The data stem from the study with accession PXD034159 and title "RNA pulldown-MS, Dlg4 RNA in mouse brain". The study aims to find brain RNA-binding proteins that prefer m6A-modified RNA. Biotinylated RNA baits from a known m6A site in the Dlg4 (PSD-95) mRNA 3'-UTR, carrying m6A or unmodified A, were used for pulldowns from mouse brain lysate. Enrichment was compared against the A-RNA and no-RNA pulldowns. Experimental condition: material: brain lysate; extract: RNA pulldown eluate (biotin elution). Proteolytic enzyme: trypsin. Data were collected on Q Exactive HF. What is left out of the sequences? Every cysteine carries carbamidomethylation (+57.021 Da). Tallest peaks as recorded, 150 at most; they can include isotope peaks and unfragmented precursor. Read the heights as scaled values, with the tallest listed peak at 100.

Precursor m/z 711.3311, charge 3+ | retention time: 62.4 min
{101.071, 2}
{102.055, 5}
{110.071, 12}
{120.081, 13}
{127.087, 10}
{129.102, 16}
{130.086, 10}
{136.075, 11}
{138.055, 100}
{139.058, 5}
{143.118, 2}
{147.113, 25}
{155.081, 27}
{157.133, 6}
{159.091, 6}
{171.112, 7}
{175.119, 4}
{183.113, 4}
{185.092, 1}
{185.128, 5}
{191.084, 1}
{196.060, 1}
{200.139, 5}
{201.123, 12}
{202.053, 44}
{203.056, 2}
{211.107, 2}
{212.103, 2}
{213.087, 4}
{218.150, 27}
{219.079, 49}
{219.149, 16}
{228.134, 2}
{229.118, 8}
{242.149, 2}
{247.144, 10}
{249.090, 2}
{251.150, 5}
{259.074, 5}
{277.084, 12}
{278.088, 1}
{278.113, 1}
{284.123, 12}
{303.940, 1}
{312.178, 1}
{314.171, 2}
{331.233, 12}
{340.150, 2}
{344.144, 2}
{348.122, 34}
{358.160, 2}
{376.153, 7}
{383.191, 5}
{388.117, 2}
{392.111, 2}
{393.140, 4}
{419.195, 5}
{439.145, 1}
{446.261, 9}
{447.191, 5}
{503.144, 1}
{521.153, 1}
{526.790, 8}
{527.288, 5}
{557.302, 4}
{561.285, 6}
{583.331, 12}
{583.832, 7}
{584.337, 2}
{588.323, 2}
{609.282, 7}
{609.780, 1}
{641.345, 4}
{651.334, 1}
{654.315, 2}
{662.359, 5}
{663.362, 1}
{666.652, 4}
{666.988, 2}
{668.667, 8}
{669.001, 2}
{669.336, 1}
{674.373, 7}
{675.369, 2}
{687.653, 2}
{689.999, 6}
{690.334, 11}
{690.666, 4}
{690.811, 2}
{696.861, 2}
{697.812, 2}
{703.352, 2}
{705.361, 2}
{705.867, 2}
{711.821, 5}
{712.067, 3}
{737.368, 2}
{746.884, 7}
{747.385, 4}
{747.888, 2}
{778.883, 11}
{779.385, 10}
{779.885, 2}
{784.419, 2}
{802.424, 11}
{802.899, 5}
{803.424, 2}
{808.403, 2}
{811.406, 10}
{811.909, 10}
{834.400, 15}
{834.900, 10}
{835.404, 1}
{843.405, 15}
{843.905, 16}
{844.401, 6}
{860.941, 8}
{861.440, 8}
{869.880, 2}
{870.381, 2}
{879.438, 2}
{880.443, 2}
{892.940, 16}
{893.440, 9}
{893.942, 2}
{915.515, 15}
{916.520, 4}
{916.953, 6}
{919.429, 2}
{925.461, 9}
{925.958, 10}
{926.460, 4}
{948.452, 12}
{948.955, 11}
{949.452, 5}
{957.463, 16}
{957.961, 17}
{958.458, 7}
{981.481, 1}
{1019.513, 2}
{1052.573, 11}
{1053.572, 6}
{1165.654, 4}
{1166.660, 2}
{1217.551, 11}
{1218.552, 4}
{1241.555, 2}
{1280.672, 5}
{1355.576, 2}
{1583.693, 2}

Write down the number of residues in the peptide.
It has 18 residues.

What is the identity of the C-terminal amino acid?
The residue is lysine (K).

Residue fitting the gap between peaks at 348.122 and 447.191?
Measured gap 99.069 versus residue mass 99.068: a match to valine (V).

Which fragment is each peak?
m/z 147.113: y_1
m/z 218.150: y_2
m/z 331.233: y_3
m/z 446.261: y_4
m/z 561.285: y_5
m/z 674.373: y_6
m/z 802.424: y_7
m/z 915.515: y_8
m/z 1052.573: y_9
m/z 526.790: y_9 2+
m/z 1165.654: y_10
m/z 583.331: y_10 2+
m/z 1280.672: y_11
m/z 705.361: y_12 2+
m/z 778.883: y_13 2+
m/z 843.405: y_14 2+
m/z 892.940: y_15 2+
m/z 957.463: y_16 2+
m/z 687.653: y_17 3+
m/z 219.079: b_2
m/z 348.122: b_3
m/z 447.191: b_4
m/z 129.102: y_1-H2O
m/z 130.086: y_1-NH3
m/z 200.139: y_2-H2O
m/z 201.123: y_2-NH3
m/z 784.419: y_7-H2O
m/z 746.884: y_13-CH4SO 2+
m/z 811.406: y_14-CH4SO 2+
m/z 834.400: y_14-H2O 2+
m/z 860.941: y_15-CH4SO 2+
m/z 925.461: y_16-CH4SO 2+
m/z 948.452: y_16-H2O 2+
m/z 155.081: b_2-CH4SO
m/z 284.123: b_3-CH4SO
m/z 383.191: b_4-CH4SO
m/z 191.084: a_2
m/z 419.195: a_4
m/z 689.999: prec-CH4SO 3+
m/z 157.133: internal-IA-CO
m/z 185.128: internal-IA
m/z 211.107: internal-EV-H2O
m/z 229.118: internal-EV
m/z 242.149: internal-LQ
m/z 249.090: internal-M(ox)E-CO
m/z 251.150: internal-LH
m/z 259.074: internal-M(ox)E-H2O
m/z 277.084: internal-M(ox)E
m/z 340.150: internal-EVE-H2O
m/z 344.144: internal-IDD
m/z 358.160: internal-EVE
m/z 376.153: internal-M(ox)EV
m/z 392.111: internal-M(ox)ED
m/z 521.153: internal-EM(ox)ED
m/z 101.071: Imm-Q
m/z 102.055: Imm-E
m/z 110.071: Imm-H
m/z 278.088: internal-M(ox)E iso1
m/z 527.288: y_9 2+ iso1
m/z 583.832: y_10 2+ iso1
m/z 584.337: y_10 2+ iso2
m/z 690.334: prec-CH4SO 3+ iso1
m/z 690.666: prec-CH4SO 3+ iso2
m/z 705.867: y_12 2+ iso1
m/z 747.385: y_13-CH4SO 2+ iso1
m/z 747.888: y_13-CH4SO 2+ iso2
m/z 779.385: y_13 2+ iso1
m/z 779.885: y_13 2+ iso2
m/z 803.424: y_7 iso1
m/z 811.909: y_14-CH4SO 2+ iso1
m/z 834.900: y_14-H2O 2+ iso1
m/z 835.404: y_14-H2O 2+ iso2
m/z 843.905: y_14 2+ iso1
m/z 844.401: y_14 2+ iso2
m/z 861.440: y_15-CH4SO 2+ iso1
m/z 893.440: y_15 2+ iso1
m/z 893.942: y_15 2+ iso2
m/z 916.520: y_8 iso1
m/z 925.958: y_16-CH4SO 2+ iso1
m/z 926.460: y_16-CH4SO 2+ iso2
m/z 948.955: y_16-H2O 2+ iso1
m/z 949.452: y_16-H2O 2+ iso2
m/z 957.961: y_16 2+ iso1
m/z 958.458: y_16 2+ iso2
m/z 1053.572: y_9 iso1
m/z 1166.660: y_10 iso1

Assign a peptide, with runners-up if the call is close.
AM(ox)EVEM(ox)EDLHLQIDDIAK (99%)